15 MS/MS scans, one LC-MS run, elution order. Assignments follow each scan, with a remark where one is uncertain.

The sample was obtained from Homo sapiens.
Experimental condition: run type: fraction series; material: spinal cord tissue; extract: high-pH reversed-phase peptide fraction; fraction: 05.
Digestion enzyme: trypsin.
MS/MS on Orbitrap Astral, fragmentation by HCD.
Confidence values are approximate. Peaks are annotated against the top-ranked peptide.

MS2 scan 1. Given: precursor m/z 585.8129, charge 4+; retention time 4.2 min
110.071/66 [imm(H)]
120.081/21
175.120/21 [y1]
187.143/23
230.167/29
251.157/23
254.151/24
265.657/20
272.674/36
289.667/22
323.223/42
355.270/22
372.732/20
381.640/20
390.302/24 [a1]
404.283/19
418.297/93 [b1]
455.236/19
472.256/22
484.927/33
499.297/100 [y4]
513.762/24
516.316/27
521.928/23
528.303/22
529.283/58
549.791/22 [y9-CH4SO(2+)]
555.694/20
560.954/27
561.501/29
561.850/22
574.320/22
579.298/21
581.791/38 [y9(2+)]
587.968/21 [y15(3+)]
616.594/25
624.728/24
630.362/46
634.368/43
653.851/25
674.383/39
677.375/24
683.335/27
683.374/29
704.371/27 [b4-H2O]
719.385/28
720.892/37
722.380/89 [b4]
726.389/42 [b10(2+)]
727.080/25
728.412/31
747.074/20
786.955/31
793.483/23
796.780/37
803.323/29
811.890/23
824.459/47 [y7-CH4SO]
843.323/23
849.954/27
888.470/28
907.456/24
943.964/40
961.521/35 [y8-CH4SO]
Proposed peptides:
1. (+304.21)-IC(+57.02)GSLTLQHHM(+15.99)LEPVQR selected as M+1 | 75%
2. something else | 25%

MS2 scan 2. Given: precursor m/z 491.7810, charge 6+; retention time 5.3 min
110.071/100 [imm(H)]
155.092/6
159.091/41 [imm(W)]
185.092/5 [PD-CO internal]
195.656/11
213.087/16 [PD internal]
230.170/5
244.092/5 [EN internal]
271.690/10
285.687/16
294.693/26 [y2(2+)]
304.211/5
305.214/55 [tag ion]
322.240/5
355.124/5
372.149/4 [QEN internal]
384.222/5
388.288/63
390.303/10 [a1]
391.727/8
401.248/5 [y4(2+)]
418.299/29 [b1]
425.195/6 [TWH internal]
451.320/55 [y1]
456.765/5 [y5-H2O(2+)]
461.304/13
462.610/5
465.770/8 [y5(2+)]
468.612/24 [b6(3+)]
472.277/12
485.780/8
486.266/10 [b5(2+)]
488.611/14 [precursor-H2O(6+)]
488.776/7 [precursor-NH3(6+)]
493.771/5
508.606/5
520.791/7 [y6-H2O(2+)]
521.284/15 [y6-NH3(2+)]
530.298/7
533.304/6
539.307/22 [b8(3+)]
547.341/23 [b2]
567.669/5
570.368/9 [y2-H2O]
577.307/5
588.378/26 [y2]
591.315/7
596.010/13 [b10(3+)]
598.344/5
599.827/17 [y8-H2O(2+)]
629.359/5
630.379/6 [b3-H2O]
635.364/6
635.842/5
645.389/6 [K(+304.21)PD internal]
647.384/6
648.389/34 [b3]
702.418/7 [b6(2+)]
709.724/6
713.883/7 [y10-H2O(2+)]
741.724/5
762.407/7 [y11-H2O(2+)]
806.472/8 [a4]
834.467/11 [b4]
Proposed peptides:
1. (+304.21)-IETWHK(+304.21)PDLGTQENVHK(+304.21) selected as M+1 | 99%
Modifications: a TMTpro tag on the N-terminus, a TMTpro tag on K6 and a TMTpro tag on K17 | Intensity explained: 71% | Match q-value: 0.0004

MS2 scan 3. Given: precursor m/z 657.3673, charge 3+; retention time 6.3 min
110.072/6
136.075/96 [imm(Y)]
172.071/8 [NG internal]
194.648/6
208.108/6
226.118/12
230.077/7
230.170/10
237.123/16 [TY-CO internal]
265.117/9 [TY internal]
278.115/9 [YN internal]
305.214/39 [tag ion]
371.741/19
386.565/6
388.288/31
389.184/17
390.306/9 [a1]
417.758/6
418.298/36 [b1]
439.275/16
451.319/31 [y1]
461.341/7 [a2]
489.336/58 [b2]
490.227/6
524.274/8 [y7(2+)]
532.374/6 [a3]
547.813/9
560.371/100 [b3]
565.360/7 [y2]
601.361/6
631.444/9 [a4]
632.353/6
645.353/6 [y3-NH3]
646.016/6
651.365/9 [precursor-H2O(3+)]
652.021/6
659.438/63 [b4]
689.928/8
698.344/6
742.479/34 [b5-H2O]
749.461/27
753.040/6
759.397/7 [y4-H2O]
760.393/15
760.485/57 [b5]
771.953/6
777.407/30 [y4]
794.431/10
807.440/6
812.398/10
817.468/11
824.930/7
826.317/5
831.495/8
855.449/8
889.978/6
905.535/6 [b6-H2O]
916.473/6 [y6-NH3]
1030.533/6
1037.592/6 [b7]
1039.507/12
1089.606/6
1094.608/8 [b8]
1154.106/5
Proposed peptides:
1. (+304.21)-LAAVTYNGVDN(-17.03)NK(+304.21) | 70%
2. something else | 30%

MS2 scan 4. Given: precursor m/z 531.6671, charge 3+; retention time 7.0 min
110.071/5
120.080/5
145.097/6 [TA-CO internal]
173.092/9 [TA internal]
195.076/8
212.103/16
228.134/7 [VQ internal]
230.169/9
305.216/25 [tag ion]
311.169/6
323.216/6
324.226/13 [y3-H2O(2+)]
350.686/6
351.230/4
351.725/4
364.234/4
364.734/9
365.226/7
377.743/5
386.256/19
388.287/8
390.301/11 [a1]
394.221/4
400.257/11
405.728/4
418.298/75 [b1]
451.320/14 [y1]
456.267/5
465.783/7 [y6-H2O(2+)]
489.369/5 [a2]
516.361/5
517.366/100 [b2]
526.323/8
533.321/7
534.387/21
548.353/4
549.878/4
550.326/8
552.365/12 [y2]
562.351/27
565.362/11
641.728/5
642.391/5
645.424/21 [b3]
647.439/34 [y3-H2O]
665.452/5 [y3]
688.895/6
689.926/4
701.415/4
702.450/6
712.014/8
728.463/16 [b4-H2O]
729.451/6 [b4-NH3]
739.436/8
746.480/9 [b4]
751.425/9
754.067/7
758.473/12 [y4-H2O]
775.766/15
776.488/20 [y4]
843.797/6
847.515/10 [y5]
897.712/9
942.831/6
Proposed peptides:
1. (+304.21)-LVQTAE(-18.01)LTK(+304.21) | 70%
2. (+304.21)-LVQT(-18.01)AELTK(+304.21) | 10%
3. (+304.21)-LVQTAELT(-18.01)K(+304.21) | 5%
4. something else | 15%

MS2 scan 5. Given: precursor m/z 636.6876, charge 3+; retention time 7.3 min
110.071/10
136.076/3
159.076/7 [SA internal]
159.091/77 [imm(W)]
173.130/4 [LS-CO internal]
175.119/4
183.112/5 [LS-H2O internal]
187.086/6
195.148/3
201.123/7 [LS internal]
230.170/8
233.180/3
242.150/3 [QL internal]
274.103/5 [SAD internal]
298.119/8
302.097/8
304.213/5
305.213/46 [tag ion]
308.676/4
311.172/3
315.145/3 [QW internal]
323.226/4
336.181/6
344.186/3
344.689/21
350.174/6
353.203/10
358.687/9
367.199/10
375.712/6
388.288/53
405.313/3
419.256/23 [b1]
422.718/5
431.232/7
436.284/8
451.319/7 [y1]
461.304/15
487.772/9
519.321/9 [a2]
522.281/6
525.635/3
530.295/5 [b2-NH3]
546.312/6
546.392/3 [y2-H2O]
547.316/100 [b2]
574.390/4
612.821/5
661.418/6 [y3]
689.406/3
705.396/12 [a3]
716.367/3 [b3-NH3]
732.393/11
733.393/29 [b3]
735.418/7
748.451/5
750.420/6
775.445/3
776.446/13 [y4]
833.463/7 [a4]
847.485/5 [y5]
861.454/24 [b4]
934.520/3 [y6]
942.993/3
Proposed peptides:
1. (+304.21)-NQWQLSADD(-18.01)LK(+304.21) | 80%
2. (+304.21)-NQWQLSAD(-18.01)DLK(+304.21) | 5%
3. something else | 15%

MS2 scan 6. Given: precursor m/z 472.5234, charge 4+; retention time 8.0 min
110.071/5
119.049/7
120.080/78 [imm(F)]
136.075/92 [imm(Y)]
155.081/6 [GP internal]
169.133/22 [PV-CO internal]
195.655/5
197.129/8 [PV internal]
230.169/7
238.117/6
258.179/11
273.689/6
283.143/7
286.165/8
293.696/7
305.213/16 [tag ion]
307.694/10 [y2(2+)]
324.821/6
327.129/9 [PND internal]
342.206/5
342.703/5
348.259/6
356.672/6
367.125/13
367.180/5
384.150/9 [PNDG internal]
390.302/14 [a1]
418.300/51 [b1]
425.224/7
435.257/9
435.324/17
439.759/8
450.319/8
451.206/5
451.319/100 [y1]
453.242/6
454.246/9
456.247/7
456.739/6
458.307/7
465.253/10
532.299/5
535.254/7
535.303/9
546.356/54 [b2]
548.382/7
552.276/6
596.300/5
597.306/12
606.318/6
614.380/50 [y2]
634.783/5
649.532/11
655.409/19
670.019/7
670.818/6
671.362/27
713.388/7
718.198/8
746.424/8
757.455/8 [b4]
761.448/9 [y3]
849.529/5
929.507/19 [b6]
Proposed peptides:
1. (+304.21)-IQPNDGPVFYK(+304.21) selected as M+1 | 99%
Modifications: a TMTpro tag on the N-terminus and a TMTpro tag on K11 | Intensity explained: 60% | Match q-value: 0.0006

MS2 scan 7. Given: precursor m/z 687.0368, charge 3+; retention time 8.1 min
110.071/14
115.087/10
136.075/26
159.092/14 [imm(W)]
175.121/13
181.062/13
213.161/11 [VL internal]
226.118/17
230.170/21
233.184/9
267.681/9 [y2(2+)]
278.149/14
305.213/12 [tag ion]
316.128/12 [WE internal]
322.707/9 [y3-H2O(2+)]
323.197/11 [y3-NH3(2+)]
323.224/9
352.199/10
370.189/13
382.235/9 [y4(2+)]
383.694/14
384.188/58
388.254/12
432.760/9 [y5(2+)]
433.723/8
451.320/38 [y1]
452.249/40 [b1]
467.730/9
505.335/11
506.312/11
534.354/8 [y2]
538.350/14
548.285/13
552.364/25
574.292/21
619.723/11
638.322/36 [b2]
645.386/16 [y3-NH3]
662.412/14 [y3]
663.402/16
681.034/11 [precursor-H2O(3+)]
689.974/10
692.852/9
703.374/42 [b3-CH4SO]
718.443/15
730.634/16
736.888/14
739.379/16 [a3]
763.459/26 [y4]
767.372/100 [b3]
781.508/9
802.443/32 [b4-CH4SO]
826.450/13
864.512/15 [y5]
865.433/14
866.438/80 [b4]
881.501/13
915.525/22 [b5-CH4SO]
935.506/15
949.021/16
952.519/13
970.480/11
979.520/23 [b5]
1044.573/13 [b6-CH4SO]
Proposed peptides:
1. (+304.21)-M(+15.99)WEVLESTTQT(-18.01)K(+304.21) | 45%
2. (+304.21)-M(+15.99)WEVLESTT(-18.01)QTK(+304.21) | 40%
3. something else | 15%

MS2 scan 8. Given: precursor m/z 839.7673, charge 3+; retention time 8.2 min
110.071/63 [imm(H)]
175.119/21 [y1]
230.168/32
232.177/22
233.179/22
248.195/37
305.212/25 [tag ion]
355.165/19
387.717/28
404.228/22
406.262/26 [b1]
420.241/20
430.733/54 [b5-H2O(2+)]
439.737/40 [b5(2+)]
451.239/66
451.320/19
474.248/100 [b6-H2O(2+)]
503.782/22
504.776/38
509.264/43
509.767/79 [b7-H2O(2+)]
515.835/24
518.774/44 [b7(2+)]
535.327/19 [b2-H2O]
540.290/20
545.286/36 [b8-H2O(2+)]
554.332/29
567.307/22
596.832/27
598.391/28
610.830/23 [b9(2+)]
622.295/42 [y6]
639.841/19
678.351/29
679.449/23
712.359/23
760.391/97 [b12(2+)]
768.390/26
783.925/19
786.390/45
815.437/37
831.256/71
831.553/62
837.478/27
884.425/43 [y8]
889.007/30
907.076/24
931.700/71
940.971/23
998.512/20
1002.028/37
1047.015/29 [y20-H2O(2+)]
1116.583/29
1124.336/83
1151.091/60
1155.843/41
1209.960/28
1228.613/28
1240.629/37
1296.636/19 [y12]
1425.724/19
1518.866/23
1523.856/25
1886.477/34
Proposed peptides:
1. (+304.21)-TFHTSSAAIGNQLYVFGGGER selected as M+1 | 85%
2. something else | 15%
Modifications: a TMTpro tag on the N-terminus | Intensity explained: 33% | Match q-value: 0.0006

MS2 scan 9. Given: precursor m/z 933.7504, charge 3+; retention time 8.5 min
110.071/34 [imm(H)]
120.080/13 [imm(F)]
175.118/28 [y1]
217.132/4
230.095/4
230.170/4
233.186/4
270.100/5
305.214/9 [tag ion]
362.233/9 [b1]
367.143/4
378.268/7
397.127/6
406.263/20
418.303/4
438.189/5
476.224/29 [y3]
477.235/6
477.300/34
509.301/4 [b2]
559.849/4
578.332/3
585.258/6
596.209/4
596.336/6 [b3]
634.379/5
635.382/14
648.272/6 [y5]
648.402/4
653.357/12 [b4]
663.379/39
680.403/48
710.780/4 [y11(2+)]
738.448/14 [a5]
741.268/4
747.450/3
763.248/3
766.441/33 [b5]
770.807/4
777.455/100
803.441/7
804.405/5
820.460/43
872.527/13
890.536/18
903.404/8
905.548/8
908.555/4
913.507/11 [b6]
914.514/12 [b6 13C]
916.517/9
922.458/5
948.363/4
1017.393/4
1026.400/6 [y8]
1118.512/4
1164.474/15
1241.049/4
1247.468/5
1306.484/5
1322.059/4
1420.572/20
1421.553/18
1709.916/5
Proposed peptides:
1. (+304.21)-GFSGIFPAC(+57.02)HPC(+57.02)HAC(+57.02)FGDWDR selected as M+1 | 99%
Modifications: a TMTpro tag on the N-terminus, carbamidomethylation on C9, carbamidomethylation on C12 and carbamidomethylation on C15 | Intensity explained: 29% | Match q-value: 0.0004

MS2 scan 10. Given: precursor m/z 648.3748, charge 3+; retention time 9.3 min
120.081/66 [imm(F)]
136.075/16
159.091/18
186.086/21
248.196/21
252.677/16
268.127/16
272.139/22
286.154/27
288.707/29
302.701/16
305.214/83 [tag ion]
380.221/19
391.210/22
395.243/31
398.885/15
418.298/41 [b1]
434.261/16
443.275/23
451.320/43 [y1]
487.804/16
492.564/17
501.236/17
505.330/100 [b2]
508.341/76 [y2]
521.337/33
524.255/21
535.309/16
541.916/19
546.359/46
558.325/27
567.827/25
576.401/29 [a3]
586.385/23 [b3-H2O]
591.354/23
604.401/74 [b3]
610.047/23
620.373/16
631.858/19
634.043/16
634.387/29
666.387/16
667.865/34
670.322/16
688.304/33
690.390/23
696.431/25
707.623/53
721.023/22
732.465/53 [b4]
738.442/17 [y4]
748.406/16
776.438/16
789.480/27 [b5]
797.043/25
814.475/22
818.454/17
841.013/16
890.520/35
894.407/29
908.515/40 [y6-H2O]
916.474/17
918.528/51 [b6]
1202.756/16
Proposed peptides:
1. (+304.21)-LSVQGEVSTFT(-18.01)GK(+304.21) | 75%
2. (+304.21)-LSVQGEVST(-18.01)FTGK(+304.21) | 10%
3. (+304.21)-LSVQGEVS(-18.01)TFTGK(+304.21) | 5%
4. something else | 10%

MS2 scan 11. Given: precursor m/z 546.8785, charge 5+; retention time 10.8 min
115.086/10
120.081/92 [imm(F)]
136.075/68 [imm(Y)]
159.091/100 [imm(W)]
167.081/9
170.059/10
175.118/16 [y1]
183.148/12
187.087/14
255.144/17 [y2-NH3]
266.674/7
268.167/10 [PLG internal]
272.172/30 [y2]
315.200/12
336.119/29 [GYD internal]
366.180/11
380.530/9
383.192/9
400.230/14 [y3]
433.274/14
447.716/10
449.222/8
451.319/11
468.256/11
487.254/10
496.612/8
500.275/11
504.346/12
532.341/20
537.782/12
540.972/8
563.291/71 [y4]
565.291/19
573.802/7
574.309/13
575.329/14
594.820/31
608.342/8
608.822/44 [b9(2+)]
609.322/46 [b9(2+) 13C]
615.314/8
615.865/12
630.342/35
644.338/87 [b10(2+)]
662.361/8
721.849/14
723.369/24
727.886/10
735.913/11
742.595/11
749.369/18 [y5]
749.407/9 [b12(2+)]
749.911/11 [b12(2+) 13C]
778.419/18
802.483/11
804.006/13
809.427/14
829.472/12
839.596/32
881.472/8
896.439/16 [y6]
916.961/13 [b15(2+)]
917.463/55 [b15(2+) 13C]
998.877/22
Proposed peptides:
1. (+304.21)-GTWERPGGAAPLGYDFWYQPR selected as M+2 | 99%
Modifications: a TMTpro tag on the N-terminus | Intensity explained: 56% | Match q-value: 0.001

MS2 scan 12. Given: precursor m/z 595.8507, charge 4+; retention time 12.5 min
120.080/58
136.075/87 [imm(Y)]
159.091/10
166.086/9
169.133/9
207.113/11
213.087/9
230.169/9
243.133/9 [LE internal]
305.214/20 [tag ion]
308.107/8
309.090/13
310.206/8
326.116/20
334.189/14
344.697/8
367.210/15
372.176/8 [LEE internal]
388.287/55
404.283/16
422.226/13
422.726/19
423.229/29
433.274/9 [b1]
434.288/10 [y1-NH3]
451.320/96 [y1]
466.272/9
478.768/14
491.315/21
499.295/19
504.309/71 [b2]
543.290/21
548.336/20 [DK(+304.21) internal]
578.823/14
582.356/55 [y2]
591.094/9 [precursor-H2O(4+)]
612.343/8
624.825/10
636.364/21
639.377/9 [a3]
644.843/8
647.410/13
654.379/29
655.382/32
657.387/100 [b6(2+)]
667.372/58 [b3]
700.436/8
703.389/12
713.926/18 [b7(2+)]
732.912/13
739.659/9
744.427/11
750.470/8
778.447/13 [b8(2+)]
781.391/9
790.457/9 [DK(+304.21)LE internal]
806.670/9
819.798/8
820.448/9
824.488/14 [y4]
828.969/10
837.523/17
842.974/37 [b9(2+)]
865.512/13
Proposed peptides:
1. (+304.21)-QAYVDK(+304.21)LEELMK(+304.21) selected as M+1 | 99%
Modifications: a TMTpro tag on the N-terminus, a TMTpro tag on K6 and a TMTpro tag on K12 | Intensity explained: 49% | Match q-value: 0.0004

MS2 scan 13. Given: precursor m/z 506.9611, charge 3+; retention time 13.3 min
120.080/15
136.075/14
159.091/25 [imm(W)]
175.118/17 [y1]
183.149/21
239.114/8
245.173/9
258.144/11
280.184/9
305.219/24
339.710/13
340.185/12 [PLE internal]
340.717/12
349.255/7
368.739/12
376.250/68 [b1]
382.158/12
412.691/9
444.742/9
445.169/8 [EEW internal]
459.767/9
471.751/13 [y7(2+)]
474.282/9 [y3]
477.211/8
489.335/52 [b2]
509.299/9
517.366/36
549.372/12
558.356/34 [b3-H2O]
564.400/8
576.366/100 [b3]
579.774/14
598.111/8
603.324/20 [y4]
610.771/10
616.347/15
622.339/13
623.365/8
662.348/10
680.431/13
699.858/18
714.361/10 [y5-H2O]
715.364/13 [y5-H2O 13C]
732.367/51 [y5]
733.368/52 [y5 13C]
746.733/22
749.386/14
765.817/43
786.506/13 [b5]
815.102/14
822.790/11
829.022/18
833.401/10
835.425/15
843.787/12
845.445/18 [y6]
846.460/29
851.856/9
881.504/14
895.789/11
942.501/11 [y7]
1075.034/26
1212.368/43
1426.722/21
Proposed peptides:
1. (+304.21)-ALSPLEEWLR selected as M+1 | 99%
Modifications: a TMTpro tag on the N-terminus | Intensity explained: 43% | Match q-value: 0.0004

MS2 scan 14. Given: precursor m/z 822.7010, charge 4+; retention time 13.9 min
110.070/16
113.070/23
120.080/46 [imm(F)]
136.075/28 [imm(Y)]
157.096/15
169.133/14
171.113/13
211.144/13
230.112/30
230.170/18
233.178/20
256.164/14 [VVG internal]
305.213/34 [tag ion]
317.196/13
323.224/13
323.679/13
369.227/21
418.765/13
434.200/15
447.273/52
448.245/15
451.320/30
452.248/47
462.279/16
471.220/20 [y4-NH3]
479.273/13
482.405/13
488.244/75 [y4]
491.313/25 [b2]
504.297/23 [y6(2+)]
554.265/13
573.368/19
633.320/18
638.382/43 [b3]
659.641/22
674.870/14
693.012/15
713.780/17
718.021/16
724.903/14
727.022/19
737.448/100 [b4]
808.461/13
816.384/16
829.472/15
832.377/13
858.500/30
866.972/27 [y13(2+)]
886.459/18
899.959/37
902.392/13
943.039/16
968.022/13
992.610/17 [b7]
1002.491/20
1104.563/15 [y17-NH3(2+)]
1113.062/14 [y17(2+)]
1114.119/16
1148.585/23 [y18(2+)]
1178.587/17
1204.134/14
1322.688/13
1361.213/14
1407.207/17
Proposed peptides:
1. (+304.21)-SVFVVGVADVDYNELANIASK(+304.21)PSER | 90%
Modifications: a TMTpro tag on the N-terminus and a TMTpro tag on K21 | Intensity explained: 36% | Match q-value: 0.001 | Termini: one end was not made by the enzyme

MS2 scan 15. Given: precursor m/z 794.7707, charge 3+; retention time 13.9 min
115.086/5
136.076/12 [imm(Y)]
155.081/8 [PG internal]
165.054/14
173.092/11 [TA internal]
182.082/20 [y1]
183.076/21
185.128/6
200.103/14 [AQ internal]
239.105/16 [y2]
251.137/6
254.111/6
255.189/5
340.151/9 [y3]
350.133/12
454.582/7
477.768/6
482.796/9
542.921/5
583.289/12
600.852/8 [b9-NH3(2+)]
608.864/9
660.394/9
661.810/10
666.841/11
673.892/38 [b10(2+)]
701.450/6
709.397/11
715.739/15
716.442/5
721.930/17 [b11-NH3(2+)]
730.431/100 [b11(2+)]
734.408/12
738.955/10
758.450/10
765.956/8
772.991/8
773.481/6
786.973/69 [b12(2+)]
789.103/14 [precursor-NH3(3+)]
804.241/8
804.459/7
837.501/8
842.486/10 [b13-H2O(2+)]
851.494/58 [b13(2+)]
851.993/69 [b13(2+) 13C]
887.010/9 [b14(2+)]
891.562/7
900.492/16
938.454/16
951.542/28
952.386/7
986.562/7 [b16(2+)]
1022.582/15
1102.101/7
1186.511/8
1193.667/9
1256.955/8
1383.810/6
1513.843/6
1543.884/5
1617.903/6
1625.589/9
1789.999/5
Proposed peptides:
1. (+304.21)-GIIRPGTAFELLEAQAATGY | 90%
Modifications: a TMTpro tag on the N-terminus | Intensity explained: 53% | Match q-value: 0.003 | Termini: one end was not made by the enzyme